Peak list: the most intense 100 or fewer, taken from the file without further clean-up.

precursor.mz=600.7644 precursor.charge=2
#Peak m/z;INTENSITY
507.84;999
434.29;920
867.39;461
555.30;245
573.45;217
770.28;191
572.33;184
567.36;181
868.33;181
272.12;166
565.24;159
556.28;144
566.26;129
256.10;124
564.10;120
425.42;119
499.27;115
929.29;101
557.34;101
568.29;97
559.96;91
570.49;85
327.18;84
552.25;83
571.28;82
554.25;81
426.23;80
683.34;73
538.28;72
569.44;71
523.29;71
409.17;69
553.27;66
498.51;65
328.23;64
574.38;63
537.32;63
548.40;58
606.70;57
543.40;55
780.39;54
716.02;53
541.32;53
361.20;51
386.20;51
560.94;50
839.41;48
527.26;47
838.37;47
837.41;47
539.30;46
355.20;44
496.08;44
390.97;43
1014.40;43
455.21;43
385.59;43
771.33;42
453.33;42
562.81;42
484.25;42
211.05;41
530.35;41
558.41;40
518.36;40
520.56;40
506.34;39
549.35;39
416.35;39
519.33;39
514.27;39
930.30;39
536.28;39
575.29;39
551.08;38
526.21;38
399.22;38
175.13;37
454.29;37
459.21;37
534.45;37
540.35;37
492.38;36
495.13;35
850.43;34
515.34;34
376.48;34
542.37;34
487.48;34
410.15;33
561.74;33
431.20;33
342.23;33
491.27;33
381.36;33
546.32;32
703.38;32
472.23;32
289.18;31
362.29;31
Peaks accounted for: 175.13 = y1 +R | 272.12 = y2 +P | 409.17 = y3 +H | 523.29 = y4 +N | 683.34 = y5 +C(cam) | 770.28 = y6 +S | 867.39 = y7 +P | 434.29 = y7^2 | 1014.40 = y8 +F | 507.84 = y8^2 | 572.33 = y9^2 +E | 431.20 = b4 | 929.29 = b8 | 771.33 = y6 13C | 868.33 = y7 13C | 930.30 = b8 13C
Putative IDs: {"GEFPSC(cam)NHPR": "secure"}
Formula: C50H73N17O16S
Calculated mass: 1199.5142 Da
Precursor mass error: +0.0 ppm
Bond coverage: 9 of 9
Protein match: Nodulin-like domain-containing protein (TCDM_07728, V5BIB8)
Position in protein: 158-167
Species: Trypanosoma cruzi

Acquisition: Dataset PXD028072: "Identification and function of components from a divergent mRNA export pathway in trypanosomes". The sample is from Trypanosoma cruzi Dm28c. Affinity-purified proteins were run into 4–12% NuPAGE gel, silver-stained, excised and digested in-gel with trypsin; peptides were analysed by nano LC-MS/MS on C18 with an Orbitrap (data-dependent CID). Conditions of this sample: strain: Dm28c; genotype: wild type. The digesting enzyme was trypsin. Measurements were performed with LTQ Orbitrap XL ETD as the instrument. MS2 resolution: low (0.5 m/z tolerance).